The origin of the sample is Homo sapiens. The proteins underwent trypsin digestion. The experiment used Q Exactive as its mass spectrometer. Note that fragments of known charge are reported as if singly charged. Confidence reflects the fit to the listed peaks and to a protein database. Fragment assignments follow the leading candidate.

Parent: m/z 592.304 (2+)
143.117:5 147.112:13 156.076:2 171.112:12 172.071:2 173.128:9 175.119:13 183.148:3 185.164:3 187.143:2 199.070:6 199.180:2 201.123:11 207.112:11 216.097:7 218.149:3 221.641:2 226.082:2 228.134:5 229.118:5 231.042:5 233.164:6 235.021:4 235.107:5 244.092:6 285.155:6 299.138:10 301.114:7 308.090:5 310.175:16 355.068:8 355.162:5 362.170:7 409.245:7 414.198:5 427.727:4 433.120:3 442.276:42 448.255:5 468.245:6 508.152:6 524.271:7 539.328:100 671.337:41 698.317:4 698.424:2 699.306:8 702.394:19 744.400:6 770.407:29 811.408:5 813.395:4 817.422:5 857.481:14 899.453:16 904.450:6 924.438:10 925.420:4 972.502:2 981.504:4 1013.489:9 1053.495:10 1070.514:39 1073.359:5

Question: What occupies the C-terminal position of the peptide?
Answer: Lysine, i.e. K.

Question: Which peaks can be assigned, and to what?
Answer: 143.117 is a_2 | 147.112 is y_1 | 171.112 is b_2 | 285.155 is b_3 | 301.114 is int. GNE | 310.175 is y_2 | 362.170 is int. VFD | 409.245 is y_3 | 414.198 is b_4 | 524.271 is y_4 | 671.337 is y_5 | 770.407 is y_6 | 899.453 is y_7 | 1013.489 is y_8 | 1053.495 is y_9-NH3 | 1070.514 is y_9

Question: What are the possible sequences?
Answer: LGNEVFDVYK (prob. 99%)

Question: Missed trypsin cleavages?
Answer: No.

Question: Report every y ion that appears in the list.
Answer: y1, y2, y3, y4, y5, y6, y7, y8 and y9.

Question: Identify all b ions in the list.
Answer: b2, b3 and b4.

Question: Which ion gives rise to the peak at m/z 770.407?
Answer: At m/z 770.407 the ion is y_6, which denotes the last 6 residues (VFDVYK), charge 1+.